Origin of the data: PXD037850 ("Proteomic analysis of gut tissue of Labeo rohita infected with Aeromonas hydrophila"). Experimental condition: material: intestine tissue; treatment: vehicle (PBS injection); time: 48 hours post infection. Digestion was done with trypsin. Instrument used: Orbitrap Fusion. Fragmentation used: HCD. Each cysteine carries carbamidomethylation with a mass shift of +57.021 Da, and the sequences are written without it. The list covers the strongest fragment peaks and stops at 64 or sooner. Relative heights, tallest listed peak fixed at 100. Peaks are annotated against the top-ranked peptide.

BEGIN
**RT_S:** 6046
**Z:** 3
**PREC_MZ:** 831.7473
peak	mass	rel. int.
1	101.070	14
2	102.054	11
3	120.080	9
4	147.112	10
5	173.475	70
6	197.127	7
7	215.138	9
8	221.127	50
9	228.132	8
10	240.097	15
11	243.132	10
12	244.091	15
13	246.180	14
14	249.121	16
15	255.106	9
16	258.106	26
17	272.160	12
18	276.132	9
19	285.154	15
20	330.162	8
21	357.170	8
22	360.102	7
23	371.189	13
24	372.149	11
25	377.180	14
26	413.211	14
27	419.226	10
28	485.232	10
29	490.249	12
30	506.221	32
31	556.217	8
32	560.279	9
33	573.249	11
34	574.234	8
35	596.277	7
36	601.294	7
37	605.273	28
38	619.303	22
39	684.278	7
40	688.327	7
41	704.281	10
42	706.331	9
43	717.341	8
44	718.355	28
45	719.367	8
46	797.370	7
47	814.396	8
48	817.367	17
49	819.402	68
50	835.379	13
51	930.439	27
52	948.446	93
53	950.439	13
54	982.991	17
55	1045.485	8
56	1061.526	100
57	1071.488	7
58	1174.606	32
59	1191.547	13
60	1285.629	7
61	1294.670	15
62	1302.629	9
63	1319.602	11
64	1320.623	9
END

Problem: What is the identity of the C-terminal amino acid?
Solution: K (lysine).

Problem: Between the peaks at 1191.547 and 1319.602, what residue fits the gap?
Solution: The distance between the peaks is 128.055, which fits the residue mass of glutamine (Q), 128.059.

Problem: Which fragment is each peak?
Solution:
147.112: y1 +K
246.180: y2 +V
490.249: y4 +DE
605.273: y5 +D
718.355: y6 +L
819.402: y7 +T
948.446: y8 +E
1061.526: y9 +L
1174.606: y10 +I
249.121: b2 +TF
377.180: b3 +Q
506.221: b4 +E
619.303: b5 +L
706.331: b6 +S
835.379: b7 +E
1191.547: b10 +LNE
1319.602: b11 +Q
1285.629: y11-NH3
601.294: b5-H2O
688.327: b6-H2O
817.367: b7-H2O
930.439: b8-H2O
1045.485: b9-NH3
221.127: a2
197.127: internal-TL-H2O
215.138: internal-TL
228.132: internal-LN
240.097: internal-QE-H2O
243.132: internal-EL
244.091: internal-NE
258.106: internal-QE
276.132: internal-FQ
330.162: internal-ELS
360.102: internal-DDE
371.189: internal-QEL
372.149: internal-NEQ
485.232: internal-LNEQ
101.070: imm Q
102.054: imm E
120.080: imm F

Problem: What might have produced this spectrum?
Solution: TFQELSELNEQILETLDDEVK
Assignment confidence: very strong